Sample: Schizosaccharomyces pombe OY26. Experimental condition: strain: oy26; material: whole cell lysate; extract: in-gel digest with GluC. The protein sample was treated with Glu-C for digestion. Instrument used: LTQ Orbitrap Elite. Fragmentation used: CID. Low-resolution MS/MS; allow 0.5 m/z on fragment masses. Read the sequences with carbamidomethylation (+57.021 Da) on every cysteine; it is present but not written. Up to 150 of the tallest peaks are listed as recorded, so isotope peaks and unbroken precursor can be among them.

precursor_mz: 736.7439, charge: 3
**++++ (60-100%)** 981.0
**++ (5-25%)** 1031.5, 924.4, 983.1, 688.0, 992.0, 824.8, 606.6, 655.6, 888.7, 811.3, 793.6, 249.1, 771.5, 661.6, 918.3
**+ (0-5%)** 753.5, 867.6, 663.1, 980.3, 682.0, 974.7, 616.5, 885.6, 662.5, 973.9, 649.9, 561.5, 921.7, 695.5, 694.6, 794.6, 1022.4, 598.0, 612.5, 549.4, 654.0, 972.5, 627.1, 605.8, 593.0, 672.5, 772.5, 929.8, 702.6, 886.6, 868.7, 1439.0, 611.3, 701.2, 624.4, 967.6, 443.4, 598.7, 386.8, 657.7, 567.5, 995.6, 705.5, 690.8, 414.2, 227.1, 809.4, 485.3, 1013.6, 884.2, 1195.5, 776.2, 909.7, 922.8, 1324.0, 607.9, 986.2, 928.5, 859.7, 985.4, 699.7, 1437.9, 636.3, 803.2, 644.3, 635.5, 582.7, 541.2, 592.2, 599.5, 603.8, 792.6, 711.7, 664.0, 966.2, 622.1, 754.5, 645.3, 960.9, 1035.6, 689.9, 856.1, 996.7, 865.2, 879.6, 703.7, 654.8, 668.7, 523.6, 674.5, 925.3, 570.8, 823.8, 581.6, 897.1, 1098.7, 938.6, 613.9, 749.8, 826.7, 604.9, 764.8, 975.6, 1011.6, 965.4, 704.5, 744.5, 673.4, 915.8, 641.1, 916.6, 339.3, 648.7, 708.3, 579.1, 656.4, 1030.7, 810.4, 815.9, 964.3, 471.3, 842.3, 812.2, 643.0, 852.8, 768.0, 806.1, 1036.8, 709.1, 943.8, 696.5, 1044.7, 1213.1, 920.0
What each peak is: y2 at 249.1, y5 at 561.5, y18^3+ at 661.6, b19^3+ at 688.0, b6 at 694.6, y7-18 at 753.5, y7-18 isotope at 754.5, y7 at 771.5, y7 isotope at 772.5, b7 at 793.6, b7 isotope at 794.6, b15^2+ at 824.8, y8-18 at 867.6, y8-18 isotope at 868.7, y8 at 885.6, y8 isotope at 886.6, b16^2+ at 888.7, b8 at 921.7, b8 isotope at 922.8, b17^2+ at 924.4, b18^2+ at 981.0, y18^2+ at 992.0, b19^2+ at 1031.5
Suggested sequence: IIPRTLVQNCGANPIKALTE
Confidence: high
Alternatives: none close
Formula: C96H166N28O29S
Calculated monoisotopic mass: 2207.2096 Da
Share of listed intensity explained: 55%
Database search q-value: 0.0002
Stretches of unproven order: P3-L6, N9-A12, P14-I15